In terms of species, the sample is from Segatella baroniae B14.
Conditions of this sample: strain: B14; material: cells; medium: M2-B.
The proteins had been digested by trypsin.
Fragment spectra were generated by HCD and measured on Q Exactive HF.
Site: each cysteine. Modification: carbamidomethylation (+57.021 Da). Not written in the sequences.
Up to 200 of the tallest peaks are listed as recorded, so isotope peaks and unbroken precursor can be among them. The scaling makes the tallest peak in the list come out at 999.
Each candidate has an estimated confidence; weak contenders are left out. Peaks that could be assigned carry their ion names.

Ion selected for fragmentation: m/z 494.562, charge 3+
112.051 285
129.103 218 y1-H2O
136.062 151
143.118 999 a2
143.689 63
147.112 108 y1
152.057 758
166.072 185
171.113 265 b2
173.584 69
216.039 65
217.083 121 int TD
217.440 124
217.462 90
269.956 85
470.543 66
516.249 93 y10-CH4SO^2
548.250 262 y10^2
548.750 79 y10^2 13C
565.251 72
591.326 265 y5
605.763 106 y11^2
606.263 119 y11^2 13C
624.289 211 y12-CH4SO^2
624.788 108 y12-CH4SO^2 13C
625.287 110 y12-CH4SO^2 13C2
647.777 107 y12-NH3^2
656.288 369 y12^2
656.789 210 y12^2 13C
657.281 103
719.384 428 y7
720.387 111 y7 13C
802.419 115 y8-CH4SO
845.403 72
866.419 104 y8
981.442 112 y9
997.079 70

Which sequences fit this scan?
AVTDNDM[Oxidation]GAGMQKK, almost certain

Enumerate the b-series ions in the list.
b2.